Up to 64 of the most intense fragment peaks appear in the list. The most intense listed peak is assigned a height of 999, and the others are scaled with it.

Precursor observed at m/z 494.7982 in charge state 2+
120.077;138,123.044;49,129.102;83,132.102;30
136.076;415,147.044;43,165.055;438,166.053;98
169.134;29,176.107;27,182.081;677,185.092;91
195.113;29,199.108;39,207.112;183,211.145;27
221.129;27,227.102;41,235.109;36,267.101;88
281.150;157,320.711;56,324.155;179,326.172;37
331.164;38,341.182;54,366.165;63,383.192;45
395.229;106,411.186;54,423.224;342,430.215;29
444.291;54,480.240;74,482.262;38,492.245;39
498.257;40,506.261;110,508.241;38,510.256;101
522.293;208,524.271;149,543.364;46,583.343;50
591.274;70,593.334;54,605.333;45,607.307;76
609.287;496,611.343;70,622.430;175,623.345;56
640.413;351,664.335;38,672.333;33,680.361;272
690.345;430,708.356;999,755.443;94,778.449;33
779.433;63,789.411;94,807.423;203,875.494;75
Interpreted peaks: y1 182.081, y4 480.240, y7 778.449, y8 875.494, b2 211.145, Imm-Y 136.076
Interpretation: LPKAVANIY
Posterior probability: 90%
PTMs: none | Calculated mass: 987.5753 Da | Error: +6.6 ppm | Intensity explained: 15% | Bonds covered: 4 of 8 | Protein: Hydrocephalus-inducing protein homolog (HYDIN, Q4G0P3) | Residues: 4727-4735 | Taxon: Homo sapiens | Observed mass: 987.582 Da
Probable co-eluting peptide: EPPSPISPY/2 at m/z 493.75, with b2 227.102, b3 324.155, y3 366.165, b4 411.186, b5 508.241, b7 708.356

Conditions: The specimen is from Homo sapiens. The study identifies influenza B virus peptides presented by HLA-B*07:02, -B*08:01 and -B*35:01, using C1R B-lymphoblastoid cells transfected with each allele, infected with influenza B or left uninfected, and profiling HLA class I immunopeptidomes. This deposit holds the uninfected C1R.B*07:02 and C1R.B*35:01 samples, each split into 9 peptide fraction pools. Experimental condition: strain: C1R.B*35:01; material: B-lymphoblastoid cells; genotype: transfected with HLA-B*35:01; treatment: uninfected; extract: HLA class I peptides immunopurified with W6/32 antibody; fraction: pool 4. The peptides were measured without protease digestion. These spectra were measured on Q Exactive.